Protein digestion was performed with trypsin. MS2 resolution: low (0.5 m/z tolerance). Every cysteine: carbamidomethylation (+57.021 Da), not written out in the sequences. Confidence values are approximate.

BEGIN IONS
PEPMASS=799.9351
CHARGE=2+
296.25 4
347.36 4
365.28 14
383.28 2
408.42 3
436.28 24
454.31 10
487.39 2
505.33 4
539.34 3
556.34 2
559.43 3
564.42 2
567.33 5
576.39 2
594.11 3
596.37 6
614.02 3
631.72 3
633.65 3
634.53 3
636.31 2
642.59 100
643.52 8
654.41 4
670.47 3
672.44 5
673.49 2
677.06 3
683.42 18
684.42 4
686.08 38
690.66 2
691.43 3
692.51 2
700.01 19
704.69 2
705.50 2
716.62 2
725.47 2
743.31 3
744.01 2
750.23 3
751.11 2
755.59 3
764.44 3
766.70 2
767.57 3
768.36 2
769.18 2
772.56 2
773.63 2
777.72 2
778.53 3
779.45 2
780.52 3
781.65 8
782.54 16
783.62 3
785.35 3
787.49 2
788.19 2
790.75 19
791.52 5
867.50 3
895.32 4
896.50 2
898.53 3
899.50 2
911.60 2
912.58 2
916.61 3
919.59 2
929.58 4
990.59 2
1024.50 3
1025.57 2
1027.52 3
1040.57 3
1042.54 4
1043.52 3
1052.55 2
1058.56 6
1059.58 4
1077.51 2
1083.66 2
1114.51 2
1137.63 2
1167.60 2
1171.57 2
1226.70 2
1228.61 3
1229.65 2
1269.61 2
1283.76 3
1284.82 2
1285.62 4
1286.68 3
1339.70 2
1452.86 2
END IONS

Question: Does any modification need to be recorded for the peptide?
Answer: None.

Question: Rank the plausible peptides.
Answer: VTDPKEQEIGEIIK - 99%

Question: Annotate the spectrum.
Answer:
- y5, 559.43
- y6, 672.44
- y8, 929.58
- y9, 1058.56
- y11, 1283.76
- y11^2, 642.59
- y12^2, 700.01
- b12, 1339.70
- y6-H2O, 654.41
- y8-H2O, 911.60
- b7-H2O, 780.52
- precursor-H2O^2, 790.75
- y6 isotope, 673.49
- y9 isotope, 1059.58
- y11 isotope, 1284.82